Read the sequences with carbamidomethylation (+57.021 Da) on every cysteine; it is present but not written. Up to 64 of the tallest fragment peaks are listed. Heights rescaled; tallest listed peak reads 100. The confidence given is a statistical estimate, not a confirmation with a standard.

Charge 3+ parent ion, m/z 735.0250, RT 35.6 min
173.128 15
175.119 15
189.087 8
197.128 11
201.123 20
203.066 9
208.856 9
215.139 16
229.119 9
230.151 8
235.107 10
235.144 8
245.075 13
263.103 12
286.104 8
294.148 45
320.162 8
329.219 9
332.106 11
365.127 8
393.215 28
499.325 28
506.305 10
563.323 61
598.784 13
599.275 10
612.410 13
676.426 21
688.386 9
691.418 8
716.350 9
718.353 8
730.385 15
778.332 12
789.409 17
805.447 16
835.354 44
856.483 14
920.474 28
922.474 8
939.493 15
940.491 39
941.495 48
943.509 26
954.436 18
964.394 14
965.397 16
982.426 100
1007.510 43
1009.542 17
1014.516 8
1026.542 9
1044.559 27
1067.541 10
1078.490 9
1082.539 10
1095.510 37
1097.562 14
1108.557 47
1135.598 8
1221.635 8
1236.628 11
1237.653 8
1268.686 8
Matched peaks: 294.148 y2 +M[Oxidation]K; 393.215 y3 +V; 506.305 y4 +L; 563.323 y5 +G; 805.447 y7 +EL; 920.474 y8 +D; 1007.510 y9 +S; 1108.557 y10 +T; 1221.635 y11 +I; 778.332 b7; 835.354 b8 +G; 982.426 b9 +F; 1095.510 b10 +I; 598.784 b11²⁺ +T; 230.151 y2-CH4SO; 329.219 y3-CH4SO; 499.325 y5-CH4SO; 612.410 y6-CH4SO; 943.509 y9-CH4SO; 1044.559 y10-CH4SO; 965.397 b9-NH3; 1078.490 b10-NH3; 954.436 a9; 189.087 int(TS); 197.128 int(IT-H2O); 203.066 int(SD); 215.139 int(IT); 235.107 int(FD-CO); 245.075 int(DE); 263.103 int(FD); 332.106 int(SDE)
Top candidate: KFDTNGDGFITSDELGLVM[Oxidation]K
ID confidence: 99%
Calculated mass: 2202.0515 Da
Explained intensity: 63%
Cleavages seen: 11 of 19
Measured neutral mass: 2202.053 Da

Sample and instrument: The sample originates from Pocillopora acuta. Sample conditions: material: whole larvae (pool of 10); time: planula larva. Proteolytic enzyme: trypsin. The fragmentation method was HCD, and the measurements were made on Q Exactive HF.